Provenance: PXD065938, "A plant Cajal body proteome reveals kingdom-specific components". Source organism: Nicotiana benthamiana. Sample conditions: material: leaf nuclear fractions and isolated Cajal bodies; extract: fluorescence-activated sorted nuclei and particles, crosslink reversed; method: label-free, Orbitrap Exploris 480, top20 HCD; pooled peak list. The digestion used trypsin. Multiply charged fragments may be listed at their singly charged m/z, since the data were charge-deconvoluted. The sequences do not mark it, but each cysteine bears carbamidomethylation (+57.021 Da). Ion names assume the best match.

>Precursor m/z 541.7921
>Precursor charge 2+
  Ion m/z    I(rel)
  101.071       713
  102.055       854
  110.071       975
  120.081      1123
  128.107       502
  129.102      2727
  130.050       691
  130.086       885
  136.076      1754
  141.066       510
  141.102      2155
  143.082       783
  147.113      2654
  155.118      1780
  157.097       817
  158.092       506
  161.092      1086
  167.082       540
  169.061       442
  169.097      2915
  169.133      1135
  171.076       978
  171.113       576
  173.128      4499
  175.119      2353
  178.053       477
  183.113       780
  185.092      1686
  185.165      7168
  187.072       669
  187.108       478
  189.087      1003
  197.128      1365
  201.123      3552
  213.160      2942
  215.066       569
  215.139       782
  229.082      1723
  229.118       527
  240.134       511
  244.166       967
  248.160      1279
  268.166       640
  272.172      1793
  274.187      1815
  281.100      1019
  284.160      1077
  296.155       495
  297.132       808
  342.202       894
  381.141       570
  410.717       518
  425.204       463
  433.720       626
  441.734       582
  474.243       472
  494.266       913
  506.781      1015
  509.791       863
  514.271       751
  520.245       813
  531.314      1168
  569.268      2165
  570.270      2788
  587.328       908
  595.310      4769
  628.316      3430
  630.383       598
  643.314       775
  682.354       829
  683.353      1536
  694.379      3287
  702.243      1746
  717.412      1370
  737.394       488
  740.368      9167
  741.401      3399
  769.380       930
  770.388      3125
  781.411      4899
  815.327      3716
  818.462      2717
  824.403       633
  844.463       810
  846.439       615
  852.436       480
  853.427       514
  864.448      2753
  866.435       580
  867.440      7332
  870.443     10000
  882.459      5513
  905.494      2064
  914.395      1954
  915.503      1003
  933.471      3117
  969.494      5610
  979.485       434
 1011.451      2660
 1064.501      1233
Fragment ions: y1+ +K (147.113), y2+ +T (248.160), y4+ +M(+15.99)V (494.266), y5+ +T (595.310), y6+ +V (694.379), y7+ +S (781.411), y8+ +T (882.459), y8++ (441.734), y9+ +S (969.494), b2+ +LS (201.123), y1-H2O+ (129.102), y1-NH3+ (130.086), y5-CH4SO+ (531.314), y6-CH4SO+ (630.383), y7-CH4SO+ (717.412), y8-CH4SO+ (818.462), y8-H2O+ (864.448), y9-CH4SO+ (905.494), b2-H2O+ (183.113), b3-H2O+ (284.160), a2+ (173.128), p-CH4SO++ (509.791)
Hits:
1) LSTSVTM(+15.99)VTK (confidence 99%)
Modified residues: oxidation on M7
Molecular formula: C45H83N11O17S
Calculated monoisotopic mass: 1081.5689 Da
Precursor mass error: +0.7 ppm
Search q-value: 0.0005